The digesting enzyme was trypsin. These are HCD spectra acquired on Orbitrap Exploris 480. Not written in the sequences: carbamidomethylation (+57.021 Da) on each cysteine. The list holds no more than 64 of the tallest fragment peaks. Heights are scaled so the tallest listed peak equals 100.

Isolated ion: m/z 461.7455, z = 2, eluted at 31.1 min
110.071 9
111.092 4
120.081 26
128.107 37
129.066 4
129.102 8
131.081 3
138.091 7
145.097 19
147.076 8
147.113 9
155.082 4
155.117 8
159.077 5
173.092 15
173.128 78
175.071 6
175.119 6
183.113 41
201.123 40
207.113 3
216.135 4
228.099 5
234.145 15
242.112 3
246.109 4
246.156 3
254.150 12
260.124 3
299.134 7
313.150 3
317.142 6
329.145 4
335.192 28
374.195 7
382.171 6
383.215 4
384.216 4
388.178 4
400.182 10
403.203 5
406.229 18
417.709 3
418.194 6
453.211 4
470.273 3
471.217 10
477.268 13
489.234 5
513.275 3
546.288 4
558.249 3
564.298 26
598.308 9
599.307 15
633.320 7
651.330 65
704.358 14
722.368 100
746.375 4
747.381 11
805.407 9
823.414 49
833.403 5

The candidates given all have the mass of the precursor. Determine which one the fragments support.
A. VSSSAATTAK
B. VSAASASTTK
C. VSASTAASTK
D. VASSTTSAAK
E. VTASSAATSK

Candidate E, VTASSAATSK.

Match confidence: 99%
Labelled peaks:
y1-H2O	129.102
AS-CO internal	131.081
TA-CO internal	145.097
SS-CO internal	147.076
y1	147.113
TA-H2O internal	155.082
AS internal	159.077
TA internal	173.092
a2	173.128
SS internal	175.071
b2-H2O	183.113
b2	201.123
y2-H2O	216.135
ASS-H2O internal	228.099
y2	234.145
TAS-H2O internal	242.112
ASS internal	246.109
b3-H2O	254.150
TAS internal	260.124
y3	335.192
y9-H2O++	403.203
y4	406.229
y5	477.268
y6-H2O	546.288
y6	564.298
y7-H2O	633.320
y7	651.330
y8-H2O	704.358
y8	722.368
y9-H2O	805.407
y9	823.414